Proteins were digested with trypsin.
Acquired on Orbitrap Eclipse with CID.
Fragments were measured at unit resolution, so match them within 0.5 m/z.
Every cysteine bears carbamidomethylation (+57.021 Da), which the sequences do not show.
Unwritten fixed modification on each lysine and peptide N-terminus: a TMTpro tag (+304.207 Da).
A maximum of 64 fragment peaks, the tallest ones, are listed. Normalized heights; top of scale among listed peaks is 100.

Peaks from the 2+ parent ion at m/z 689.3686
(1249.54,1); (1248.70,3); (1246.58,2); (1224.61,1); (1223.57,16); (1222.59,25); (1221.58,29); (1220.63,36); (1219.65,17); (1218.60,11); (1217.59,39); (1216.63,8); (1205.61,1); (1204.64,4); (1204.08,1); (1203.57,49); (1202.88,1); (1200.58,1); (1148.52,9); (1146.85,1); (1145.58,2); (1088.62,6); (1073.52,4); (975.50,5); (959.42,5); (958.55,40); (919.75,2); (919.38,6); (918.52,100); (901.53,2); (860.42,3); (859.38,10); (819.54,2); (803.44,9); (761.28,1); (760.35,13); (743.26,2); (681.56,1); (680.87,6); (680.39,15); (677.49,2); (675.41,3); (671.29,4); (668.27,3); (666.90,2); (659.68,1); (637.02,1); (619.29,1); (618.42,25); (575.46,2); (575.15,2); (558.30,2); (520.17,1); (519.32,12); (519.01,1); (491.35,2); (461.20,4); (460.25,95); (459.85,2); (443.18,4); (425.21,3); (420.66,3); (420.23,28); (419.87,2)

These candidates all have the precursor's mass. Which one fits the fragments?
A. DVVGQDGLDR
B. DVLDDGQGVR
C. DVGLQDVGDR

A

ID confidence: 99%
Annotation:
460.25: y_4
760.35: y_7
859.38: y_8
958.55: y_9
420.23: b_1
519.32: b_2
618.42: b_3
675.41: b_4
803.44: b_5
918.52: b_6
975.50: b_7
1088.62: b_8
1203.57: b_9
443.18: y_4-NH3
558.30: y_5-NH3
901.53: b_6-NH3
680.39: p-H2O++
461.20: y_4 isotope
520.17: b_2 isotope
619.29: b_3 isotope
761.28: y_7 isotope
860.42: y_8 isotope
919.38: b_6 isotope
959.42: y_9 isotope